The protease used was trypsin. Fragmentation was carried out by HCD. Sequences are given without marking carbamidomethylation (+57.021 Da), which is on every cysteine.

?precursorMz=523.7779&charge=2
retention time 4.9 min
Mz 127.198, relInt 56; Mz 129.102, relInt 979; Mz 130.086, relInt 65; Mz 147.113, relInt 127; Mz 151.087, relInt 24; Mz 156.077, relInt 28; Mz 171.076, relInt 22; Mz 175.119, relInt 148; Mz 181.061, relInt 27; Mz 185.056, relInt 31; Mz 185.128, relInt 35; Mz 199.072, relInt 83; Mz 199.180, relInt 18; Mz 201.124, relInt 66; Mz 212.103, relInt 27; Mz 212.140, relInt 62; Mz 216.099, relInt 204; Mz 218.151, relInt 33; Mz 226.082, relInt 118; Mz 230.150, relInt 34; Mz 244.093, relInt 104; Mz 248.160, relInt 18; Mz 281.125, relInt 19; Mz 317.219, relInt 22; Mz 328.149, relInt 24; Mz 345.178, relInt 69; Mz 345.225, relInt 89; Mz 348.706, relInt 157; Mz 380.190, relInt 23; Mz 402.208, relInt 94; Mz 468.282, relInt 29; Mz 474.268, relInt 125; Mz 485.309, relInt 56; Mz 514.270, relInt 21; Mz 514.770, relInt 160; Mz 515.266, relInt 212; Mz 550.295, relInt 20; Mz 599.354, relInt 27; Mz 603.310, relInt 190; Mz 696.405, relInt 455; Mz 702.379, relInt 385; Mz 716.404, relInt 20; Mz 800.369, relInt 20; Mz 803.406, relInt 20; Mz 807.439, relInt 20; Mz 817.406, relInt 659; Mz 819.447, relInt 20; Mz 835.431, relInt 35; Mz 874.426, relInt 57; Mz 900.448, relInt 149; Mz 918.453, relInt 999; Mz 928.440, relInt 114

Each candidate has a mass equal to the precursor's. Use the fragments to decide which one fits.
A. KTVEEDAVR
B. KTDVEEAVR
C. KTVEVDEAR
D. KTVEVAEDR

Final answer: B, KTDVEEAVR. The counts of b and y ions that match are 5 for A, 9 for B, 4 for C and 4 for D.

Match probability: 99%
Fragment annotation: {"y1": 175.119, "b2-H2O": 212.140, "b2": 230.150, "b3-NH3": 328.149, "b3": 345.178, "y3": 345.225, "y4": 474.268, "parent-H2O²⁺": 514.770, "parent-NH3²⁺": 515.266, "y5": 603.310, "y6": 702.379, "y7": 817.406, "y8-H2O": 900.448, "y8": 918.453}